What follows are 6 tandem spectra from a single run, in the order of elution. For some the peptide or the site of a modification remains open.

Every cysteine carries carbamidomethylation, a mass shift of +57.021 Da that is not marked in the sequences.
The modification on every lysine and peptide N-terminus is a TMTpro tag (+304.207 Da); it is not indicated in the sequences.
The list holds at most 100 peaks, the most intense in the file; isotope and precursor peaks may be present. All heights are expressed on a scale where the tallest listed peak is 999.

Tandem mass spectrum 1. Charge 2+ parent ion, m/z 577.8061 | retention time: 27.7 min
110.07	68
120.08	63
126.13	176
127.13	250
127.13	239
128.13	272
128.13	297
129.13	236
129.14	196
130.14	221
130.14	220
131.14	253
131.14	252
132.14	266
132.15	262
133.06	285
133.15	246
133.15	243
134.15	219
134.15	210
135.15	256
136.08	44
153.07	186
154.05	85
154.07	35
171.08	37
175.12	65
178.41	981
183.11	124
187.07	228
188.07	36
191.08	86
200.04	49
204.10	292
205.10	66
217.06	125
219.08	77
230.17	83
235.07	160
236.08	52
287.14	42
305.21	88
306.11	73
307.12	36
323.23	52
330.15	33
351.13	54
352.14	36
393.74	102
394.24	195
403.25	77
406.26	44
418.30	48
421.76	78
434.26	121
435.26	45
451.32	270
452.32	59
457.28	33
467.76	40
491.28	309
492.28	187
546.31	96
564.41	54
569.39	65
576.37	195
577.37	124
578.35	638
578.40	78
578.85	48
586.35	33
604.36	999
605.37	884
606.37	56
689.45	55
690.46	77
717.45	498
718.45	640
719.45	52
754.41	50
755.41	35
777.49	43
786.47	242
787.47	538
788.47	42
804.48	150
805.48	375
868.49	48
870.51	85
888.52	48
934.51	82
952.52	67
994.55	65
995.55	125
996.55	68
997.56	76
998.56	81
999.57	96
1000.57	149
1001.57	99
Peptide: EGLLSM[Oxidation]AN, very strong
Elemental formula: C42[13C]7H84N10[15N]2O17S; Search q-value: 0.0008; Order taken from the database: A7-N8
Fragment annotation: reporter ion 126.13; reporter ion 127.13; reporter ion 127.13; reporter ion 128.13; reporter ion 128.13; reporter ion 129.13; reporter ion 129.14; reporter ion 130.14; reporter ion 130.14; reporter ion 131.14; reporter ion 131.14; reporter ion 132.14; reporter ion 132.15; reporter ion 133.15; reporter ion 133.15; reporter ion 134.15; reporter ion 134.15; reporter ion 135.15; y(2)-NH3 187.07; y(2)-NH3 isotope 188.07; y(2) 204.10; y(2) isotope 205.10; y(3)-CH4SO 287.14; intact tag 305.21; int. SM[Oxidation]A 306.11; int. SM[Oxidation]A isotope 307.12; y(3) 351.13; a(1) 406.26; b(1) 434.26; b(1) isotope 435.26; b(2) 491.28; b(2) isotope 492.28; b(3)-H2O 586.35; b(3) 604.36; a(4) 689.45; b(4) 717.45; b(5)-H2O 786.47; b(5) 804.48

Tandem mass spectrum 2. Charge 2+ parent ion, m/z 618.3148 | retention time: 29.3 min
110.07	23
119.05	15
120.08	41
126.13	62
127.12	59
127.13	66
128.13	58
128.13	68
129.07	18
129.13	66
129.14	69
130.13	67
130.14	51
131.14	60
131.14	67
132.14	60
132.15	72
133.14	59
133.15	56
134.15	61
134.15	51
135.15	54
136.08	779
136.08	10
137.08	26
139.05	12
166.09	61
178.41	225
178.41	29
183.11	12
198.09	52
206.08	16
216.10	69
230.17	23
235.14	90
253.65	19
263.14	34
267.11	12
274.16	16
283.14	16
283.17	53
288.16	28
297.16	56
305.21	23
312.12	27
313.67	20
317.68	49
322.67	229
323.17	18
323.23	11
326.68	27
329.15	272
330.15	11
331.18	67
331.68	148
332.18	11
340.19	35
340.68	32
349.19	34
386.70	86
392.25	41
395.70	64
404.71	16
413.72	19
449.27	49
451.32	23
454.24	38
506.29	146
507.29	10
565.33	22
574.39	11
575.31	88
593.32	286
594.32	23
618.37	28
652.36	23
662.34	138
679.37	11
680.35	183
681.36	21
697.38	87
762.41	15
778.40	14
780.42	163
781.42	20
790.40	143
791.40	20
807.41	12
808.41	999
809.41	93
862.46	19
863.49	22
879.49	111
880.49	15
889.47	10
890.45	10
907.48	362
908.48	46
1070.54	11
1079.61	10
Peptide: SGGSSQVYF, very strong
Elemental formula: C49[13C]7H83N11[15N]2O18; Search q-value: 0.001; Order taken from the database: none
Fragment annotation: F immonium 120.08; reporter ion 126.13; reporter ion 127.12; reporter ion 127.13; reporter ion 128.13; reporter ion 128.13; reporter ion 129.13; reporter ion 129.14; reporter ion 130.13; reporter ion 130.14; reporter ion 131.14; reporter ion 131.14; reporter ion 132.14; reporter ion 132.15; reporter ion 133.14; reporter ion 133.15; reporter ion 134.15; reporter ion 134.15; reporter ion 135.15; Y immonium 136.08; Y immonium isotope 137.08; y(1) 166.09; int. SQ-H2O 198.09; int. SQ 216.10; int. VY-CO 235.14; int. VY 263.14; intact tag 305.21; y(2) 329.15; y(2) isotope 330.15; b(1) 392.25; b(2) 449.27; b(3) 506.29; b(3) isotope 507.29; a(4) 565.33; b(4)-H2O 575.31; b(4) 593.32; b(4) isotope 594.32; a(5) 652.36; b(5)-H2O 662.34; b(5) 680.35; b(5) isotope 681.36; a(6) 780.42; a(6) isotope 781.42; b(6)-H2O 790.40; b(6)-H2O isotope 791.40; b(6) 808.41; b(6) isotope 809.41; a(7) 879.49; a(7) isotope 880.49; b(7)-H2O 889.47; b(7)-NH3 890.45; b(7) 907.48; b(7) isotope 908.48; b(8) 1070.54

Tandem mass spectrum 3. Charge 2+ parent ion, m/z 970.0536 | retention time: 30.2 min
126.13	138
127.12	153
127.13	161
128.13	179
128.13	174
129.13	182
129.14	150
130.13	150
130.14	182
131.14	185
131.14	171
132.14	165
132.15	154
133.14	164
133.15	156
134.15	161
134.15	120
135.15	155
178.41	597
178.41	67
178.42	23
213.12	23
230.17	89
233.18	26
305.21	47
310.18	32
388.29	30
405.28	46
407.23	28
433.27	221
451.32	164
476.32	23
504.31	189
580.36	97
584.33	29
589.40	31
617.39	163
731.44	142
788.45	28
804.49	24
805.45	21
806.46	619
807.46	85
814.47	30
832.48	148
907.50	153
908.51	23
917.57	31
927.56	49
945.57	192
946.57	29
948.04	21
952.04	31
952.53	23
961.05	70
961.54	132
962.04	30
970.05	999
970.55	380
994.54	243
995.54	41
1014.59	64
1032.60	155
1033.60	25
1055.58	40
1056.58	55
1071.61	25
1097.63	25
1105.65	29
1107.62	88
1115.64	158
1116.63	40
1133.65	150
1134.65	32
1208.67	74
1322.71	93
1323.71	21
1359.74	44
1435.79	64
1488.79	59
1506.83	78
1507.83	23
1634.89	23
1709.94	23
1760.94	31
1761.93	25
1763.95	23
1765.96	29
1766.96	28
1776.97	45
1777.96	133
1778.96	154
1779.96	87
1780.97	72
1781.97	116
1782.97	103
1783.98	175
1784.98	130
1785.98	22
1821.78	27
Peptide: QALNTLSTPEEK, very strong
Elemental formula: C72[13C]14H145N17[15N]4O28; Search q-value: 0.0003; Order taken from the database: P9-E10
Fragment annotation: reporter ion 126.13; reporter ion 127.12; reporter ion 127.13; reporter ion 128.13; reporter ion 128.13; reporter ion 129.13; reporter ion 129.14; reporter ion 130.13; reporter ion 130.14; reporter ion 131.14; reporter ion 131.14; reporter ion 132.14; reporter ion 132.15; reporter ion 133.14; reporter ion 133.15; reporter ion 134.15; reporter ion 134.15; reporter ion 135.15; intact tag 305.21; a(1) 405.28; b(1) 433.27; y(1) 451.32; a(2) 476.32; b(2) 504.31; y(2) 580.36; a(3) 589.40; b(3) 617.39; b(4) 731.44; y(4)-H2O 788.45; a(5) 804.49; y(4) 806.46; y(4) isotope 807.46; b(5)-H2O 814.47; b(5) 832.48; y(5) 907.50; y(5) isotope 908.51; a(6) 917.57; b(6)-H2O 927.56; b(6) 945.57; b(6) isotope 946.57; precursor-H2O++ 961.05; precursor-NH3++ 961.54; precursor-NH3++ isotope 962.04; precursor++ 970.05; precursor++ isotope 970.55; y(6) 994.54; y(6) isotope 995.54; b(7)-H2O 1014.59; b(7) 1032.60; b(7) isotope 1033.60; a(8) 1105.65; y(7) 1107.62; b(8)-H2O 1115.64; b(8)-H2O isotope 1116.63; b(8) 1133.65; b(8) isotope 1134.65; y(8) 1208.67; y(9) 1322.71; y(9) isotope 1323.71; b(10) 1359.74; y(10) 1435.79; b(11) 1488.79; y(11) 1506.83; y(11) isotope 1507.83

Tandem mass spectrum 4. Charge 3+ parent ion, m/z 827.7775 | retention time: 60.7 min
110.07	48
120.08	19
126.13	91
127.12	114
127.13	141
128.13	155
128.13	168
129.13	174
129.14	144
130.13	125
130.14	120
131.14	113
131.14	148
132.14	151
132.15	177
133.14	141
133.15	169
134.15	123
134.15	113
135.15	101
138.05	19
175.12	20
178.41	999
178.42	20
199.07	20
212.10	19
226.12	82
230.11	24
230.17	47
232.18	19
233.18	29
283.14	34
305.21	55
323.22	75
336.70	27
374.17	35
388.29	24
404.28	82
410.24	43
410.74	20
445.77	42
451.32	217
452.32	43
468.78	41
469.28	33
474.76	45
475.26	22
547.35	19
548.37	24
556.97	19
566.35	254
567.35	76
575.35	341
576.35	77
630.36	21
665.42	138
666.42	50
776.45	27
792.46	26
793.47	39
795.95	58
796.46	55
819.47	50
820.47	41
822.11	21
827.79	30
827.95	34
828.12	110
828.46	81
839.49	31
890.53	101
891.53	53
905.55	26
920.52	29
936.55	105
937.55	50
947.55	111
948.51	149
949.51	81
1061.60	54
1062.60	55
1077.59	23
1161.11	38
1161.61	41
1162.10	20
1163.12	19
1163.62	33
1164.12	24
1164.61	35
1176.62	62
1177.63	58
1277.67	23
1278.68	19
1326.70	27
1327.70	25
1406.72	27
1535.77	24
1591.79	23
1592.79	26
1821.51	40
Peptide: VGNPFELDTQQ[Deamidated]GPQVDK, moderate / VGNPFELDTQ[Deamidated]QGPQVDK, very weak
Fragment annotation, assuming the first: F immonium 120.08; reporter ion 126.13; reporter ion 127.12; reporter ion 127.13; reporter ion 128.13; reporter ion 128.13; reporter ion 129.13; reporter ion 129.14; reporter ion 130.13; reporter ion 130.14; reporter ion 131.14; reporter ion 131.14; reporter ion 132.14; reporter ion 132.15; reporter ion 133.14; reporter ion 133.15; reporter ion 134.15; reporter ion 134.15; reporter ion 135.15; int. NP 212.10; int. PQ 226.12; int. TQ 230.11; int. GPQ 283.14; intact tag 305.21; int. PFE 374.17; b(1) 404.28; y(5)++ 445.77; y(1) 451.32; y(1) isotope 452.32; a(3) 547.35; y(2) 566.35; y(2) isotope 567.35; b(3) 575.35; b(3) isotope 576.35; y(3) 665.42; y(3) isotope 666.42; y(4)-NH3 776.45; y(4) 793.47; b(5) 819.47; b(5) isotope 820.47; y(5) 890.53; y(5) isotope 891.53; a(6) 920.52; y(6) 947.55; b(6) 948.51; b(6) isotope 949.51; b(7) 1061.60; b(7) isotope 1062.60; b(8) 1176.62; b(8) isotope 1177.63; b(9) 1277.67; b(9) isotope 1278.68; b(12) 1591.79; b(12) isotope 1592.79

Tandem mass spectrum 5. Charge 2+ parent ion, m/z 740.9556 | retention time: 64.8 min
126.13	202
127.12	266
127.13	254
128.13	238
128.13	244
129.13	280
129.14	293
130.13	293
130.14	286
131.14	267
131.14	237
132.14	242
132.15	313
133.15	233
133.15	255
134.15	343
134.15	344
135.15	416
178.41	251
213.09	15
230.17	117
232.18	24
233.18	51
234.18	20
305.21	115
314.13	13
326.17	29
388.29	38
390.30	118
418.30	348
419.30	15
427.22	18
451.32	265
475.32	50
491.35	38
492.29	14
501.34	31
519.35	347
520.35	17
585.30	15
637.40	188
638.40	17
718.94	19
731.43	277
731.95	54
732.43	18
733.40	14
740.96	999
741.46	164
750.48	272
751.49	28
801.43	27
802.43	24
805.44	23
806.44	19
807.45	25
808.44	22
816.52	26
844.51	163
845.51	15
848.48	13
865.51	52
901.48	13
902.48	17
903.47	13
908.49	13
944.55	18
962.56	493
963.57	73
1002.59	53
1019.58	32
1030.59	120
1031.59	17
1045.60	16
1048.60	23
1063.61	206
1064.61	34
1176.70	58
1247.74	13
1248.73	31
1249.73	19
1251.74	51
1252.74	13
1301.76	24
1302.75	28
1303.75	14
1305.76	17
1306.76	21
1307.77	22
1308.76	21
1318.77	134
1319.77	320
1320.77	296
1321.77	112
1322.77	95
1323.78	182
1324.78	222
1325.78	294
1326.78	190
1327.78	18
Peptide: LTPDLWK, very strong
Elemental formula: C58[13C]14H115N11[15N]4O17; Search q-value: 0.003; Order taken from the database: none
Fragment annotation: reporter ion 126.13; reporter ion 127.12; reporter ion 127.13; reporter ion 128.13; reporter ion 128.13; reporter ion 129.13; reporter ion 129.14; reporter ion 130.13; reporter ion 130.14; reporter ion 131.14; reporter ion 131.14; reporter ion 132.14; reporter ion 132.15; reporter ion 133.15; reporter ion 133.15; reporter ion 134.15; reporter ion 134.15; reporter ion 135.15; int. PD 213.09; intact tag 305.21; int. TPD 314.13; int. PDL 326.17; a(1) 390.30; b(1) 418.30; b(1) isotope 419.30; int. TPDL 427.22; y(1) 451.32; a(2) 491.35; b(2)-H2O 501.34; b(2) 519.35; b(2) isotope 520.35; y(2) 637.40; y(2) isotope 638.40; b(4) 731.43; precursor-H2O++ 731.95; b(4) isotope 732.43; precursor++ 740.96; precursor++ isotope 741.46; y(3) 750.48; y(3) isotope 751.49; a(5) 816.52; b(5) 844.51; b(5) isotope 845.51; y(4)-NH3 848.48; y(4) 865.51; y(5)-H2O 944.55; y(5) 962.56; y(5) isotope 963.57; a(6) 1002.59; b(6) 1030.59; b(6) isotope 1031.59; y(6)-H2O 1045.60; y(6) 1063.61; y(6) isotope 1064.61

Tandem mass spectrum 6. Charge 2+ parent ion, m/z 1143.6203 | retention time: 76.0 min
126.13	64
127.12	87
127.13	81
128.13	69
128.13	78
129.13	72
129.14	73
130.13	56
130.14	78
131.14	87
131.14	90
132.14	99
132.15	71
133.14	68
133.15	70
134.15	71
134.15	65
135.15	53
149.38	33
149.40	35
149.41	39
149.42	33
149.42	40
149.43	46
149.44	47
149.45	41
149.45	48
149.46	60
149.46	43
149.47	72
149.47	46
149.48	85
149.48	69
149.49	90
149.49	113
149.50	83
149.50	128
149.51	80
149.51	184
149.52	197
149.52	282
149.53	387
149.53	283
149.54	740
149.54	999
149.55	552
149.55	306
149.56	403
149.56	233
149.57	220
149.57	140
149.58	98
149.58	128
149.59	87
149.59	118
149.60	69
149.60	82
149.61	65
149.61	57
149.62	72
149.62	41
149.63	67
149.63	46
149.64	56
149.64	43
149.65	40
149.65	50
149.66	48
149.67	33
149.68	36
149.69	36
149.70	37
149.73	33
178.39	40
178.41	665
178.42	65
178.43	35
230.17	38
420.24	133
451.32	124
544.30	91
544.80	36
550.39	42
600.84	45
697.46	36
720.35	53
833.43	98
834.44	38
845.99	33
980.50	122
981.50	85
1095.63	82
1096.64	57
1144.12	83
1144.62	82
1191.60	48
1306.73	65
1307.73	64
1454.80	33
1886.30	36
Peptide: N[Deamidated]EGNIFPNPEATFVK, strong
Elemental formula: C92[13C]14H162N20[15N]4O31; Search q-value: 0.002; Order taken from the database: E2-N4, P7-N8, P9-T12
Fragment annotation: reporter ion 126.13; reporter ion 127.12; reporter ion 127.13; reporter ion 128.13; reporter ion 128.13; reporter ion 129.13; reporter ion 129.14; reporter ion 130.13; reporter ion 130.14; reporter ion 131.14; reporter ion 131.14; reporter ion 132.14; reporter ion 132.15; reporter ion 133.14; reporter ion 133.15; reporter ion 134.15; reporter ion 134.15; reporter ion 135.15; b(1) 420.24; y(1) 451.32; y(2) 550.39; y(3) 697.46; b(4) 720.35; b(5) 833.43; b(5) isotope 834.44; b(6) 980.50; b(6) isotope 981.50; y(7) 1095.63; y(7) isotope 1096.64; b(8) 1191.60; y(9) 1306.73; y(9) isotope 1307.73

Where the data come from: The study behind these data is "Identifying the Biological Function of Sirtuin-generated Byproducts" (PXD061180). The sample analysed here came from Homo sapiens. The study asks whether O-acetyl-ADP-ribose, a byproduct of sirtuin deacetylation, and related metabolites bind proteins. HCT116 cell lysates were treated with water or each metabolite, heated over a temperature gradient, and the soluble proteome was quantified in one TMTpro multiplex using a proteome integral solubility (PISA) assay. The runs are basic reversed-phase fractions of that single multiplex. Experimental condition: strain: HCT116; material: cell lysate; extract: soluble fraction after 48-58 °C heat gradient; multiplexed treatments: water control, O-acetyl-ADP-ribose, ADP-ribose, nicotinamide, NAD, AMP (1 mM each). The protein sample was treated with trypsin for digestion. Precursors were fragmented using HCD; instrument: Orbitrap Fusion Lumos.